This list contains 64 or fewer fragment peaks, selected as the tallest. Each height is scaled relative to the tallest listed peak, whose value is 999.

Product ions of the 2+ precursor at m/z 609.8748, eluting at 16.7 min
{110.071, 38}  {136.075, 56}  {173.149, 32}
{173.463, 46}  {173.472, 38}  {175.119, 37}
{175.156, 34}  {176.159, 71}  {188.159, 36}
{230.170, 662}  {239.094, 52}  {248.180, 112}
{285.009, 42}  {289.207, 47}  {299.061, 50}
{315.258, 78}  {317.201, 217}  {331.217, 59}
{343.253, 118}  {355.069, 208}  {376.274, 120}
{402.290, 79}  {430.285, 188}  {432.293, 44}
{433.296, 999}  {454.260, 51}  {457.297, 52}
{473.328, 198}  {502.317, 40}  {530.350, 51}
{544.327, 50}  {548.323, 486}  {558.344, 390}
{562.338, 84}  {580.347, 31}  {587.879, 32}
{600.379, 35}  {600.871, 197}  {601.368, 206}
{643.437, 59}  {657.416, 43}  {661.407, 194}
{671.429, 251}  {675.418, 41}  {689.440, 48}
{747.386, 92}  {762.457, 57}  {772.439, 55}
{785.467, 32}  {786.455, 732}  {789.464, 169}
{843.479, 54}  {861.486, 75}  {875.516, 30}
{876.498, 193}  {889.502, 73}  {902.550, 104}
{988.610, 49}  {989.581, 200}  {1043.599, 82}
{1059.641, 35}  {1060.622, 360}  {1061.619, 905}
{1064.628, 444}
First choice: (tmt)-SIQIDGK(tmt) - 0.98
Monoisotopic mass: 1217.7385 Da
Explained intensity: 54%
Bonds covered: 6 of 6
Source protein: Putative GTP-binding protein (CTHT_0004810, G0RXZ2)
Position in protein: 62-68
Taxon: Chaetomium thermophilum
Neutral mass: 1217.735 Da
Peak identities:
{110.071, 38} [unassigned]  {136.075, 56} [unassigned]  {173.149, 32} [unassigned]
{173.463, 46} [unassigned]  {173.472, 38} [unassigned]  {175.119, 37} [unassigned]
{175.156, 34} [unassigned]  {176.159, 71} [unassigned]  {188.159, 36} [unassigned]
{230.170, 662} [cleaved tag]  {239.094, 52} [unassigned]  {248.180, 112} [unassigned]
{285.009, 42} [unassigned]  {289.207, 47} [a1]  {299.061, 50} [unassigned]
{315.258, 78} [unassigned]  {317.201, 217} [b1]  {331.217, 59} [unassigned]
{343.253, 118} [unassigned]  {355.069, 208} [unassigned]  {376.274, 120} [y1]
{402.290, 79} [a2]  {430.285, 188} [b2]  {432.293, 44} [unassigned]
{433.296, 999} [y2]  {454.260, 51} [unassigned]  {457.297, 52} [unassigned]
{473.328, 198} [unassigned]  {502.317, 40} [unassigned]  {530.350, 51} [a3]
{544.327, 50} [unassigned]  {548.323, 486} [y3]  {558.344, 390} [b3]
{562.338, 84} [unassigned]  {580.347, 31} [unassigned]  {587.879, 32} [unassigned]
{600.379, 35} [unassigned]  {600.871, 197} [p-18^2]  {601.368, 206} [p-17^2]
{643.437, 59} [a4]  {657.416, 43} [unassigned]  {661.407, 194} [y4]
{671.429, 251} [b4]  {675.418, 41} [unassigned]  {689.440, 48} [unassigned]
{747.386, 92} [unassigned]  {762.457, 57} [unassigned]  {772.439, 55} [y5-17]
{785.467, 32} [unassigned]  {786.455, 732} [b5]  {789.464, 169} [y5]
{843.479, 54} [b6]  {861.486, 75} [unassigned]  {875.516, 30} [unassigned]
{876.498, 193} [unassigned]  {889.502, 73} [unassigned]  {902.550, 104} [y6]
{988.610, 49} [unassigned]  {989.581, 200} [unassigned]  {1043.599, 82} [unassigned]
{1059.641, 35} [unassigned]  {1060.622, 360} [unassigned]  {1061.619, 905} [unassigned]
{1064.628, 444} [unassigned]

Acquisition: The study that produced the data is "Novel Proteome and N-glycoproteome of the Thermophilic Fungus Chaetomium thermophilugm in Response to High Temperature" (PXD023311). Sample organism: Thermochaetoides thermophila. Sample conditions: strain: CGMCC 3.17990; material: mycelium; medium: CCM medium; time: 3 days growth; temperature: 30, 50 and 55 °C mixed in one TMT set; fraction: 5. For digestion, trypsin was used. Mass spectrometer: Q Exactive Plus. Fragmentation method: HCD.